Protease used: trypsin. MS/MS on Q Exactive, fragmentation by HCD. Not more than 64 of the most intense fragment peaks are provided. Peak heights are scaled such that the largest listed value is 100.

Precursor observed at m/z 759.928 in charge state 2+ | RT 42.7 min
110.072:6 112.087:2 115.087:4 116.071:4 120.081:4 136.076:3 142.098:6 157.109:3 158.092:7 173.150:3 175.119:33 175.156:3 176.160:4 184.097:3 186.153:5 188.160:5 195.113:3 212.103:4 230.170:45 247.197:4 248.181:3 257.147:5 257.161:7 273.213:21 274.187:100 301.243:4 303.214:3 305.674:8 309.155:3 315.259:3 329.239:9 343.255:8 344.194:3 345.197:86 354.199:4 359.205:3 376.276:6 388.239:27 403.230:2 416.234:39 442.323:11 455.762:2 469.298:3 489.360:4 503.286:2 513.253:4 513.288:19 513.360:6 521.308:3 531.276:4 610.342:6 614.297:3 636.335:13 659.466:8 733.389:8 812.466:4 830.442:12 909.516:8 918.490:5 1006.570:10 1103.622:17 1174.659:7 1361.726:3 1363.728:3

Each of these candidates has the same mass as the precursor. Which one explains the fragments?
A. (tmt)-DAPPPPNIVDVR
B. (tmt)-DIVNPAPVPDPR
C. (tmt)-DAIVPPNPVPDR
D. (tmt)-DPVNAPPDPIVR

The answer is A. Matched ions (b and y): 12 for A, 3 for B, 5 for C and 4 for D.

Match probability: 99%
What each peak is: immonium R-NH3 (112.087); y(1)-H2O (157.109); y(1)-NH3 (158.092); y(1) (175.119); PP internal (195.113); PN internal (212.103); cleaved tag (230.170); y(2)-NH3 (257.161); y(2) (274.187); PPN internal (309.155); b(1) (345.197); a(2) (388.239); b(2) (416.234); b(3) (513.288); PPNIV internal (521.308); b(4) (610.342); PPNIVD internal (636.335); y(7) (812.466); y(8) (909.516); b(7) (918.490); y(9) (1006.570); y(10) (1103.622); y(11) (1174.659)